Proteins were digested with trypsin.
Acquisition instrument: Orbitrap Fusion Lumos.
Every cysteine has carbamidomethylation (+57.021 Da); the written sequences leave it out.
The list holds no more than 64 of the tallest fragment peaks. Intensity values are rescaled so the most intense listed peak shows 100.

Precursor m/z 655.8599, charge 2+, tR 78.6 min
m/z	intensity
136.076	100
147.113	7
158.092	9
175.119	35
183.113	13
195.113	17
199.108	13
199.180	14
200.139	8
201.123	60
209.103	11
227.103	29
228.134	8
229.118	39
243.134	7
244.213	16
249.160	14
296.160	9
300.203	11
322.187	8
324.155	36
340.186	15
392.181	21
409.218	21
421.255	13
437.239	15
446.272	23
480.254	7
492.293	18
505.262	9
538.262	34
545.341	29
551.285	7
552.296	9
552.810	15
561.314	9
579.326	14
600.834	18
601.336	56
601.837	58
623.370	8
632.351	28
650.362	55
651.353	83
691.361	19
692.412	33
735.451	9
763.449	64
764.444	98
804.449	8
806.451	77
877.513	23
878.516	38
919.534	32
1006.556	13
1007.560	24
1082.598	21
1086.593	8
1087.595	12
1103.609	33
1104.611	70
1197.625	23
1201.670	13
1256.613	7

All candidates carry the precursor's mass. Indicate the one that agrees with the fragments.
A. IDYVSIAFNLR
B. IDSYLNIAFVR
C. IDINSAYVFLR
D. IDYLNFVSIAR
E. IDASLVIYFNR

D = IDYLNFVSIAR. Looking at matched b and y ions, we get 7 for A, 6 for B, 4 for C, 11 for D and 4 for E.

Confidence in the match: 0.99
Fragment matches:
ion	m/z
y1	175.119
y4	446.272
y5	545.341
y6	692.412
y7	806.451
y8	919.534
y9	1082.598
y10	1197.625
b2	229.118
b3	392.181
b4	505.262
y1-17	158.092
a2	201.123
int(YLNF)	538.262
imm. Y	136.076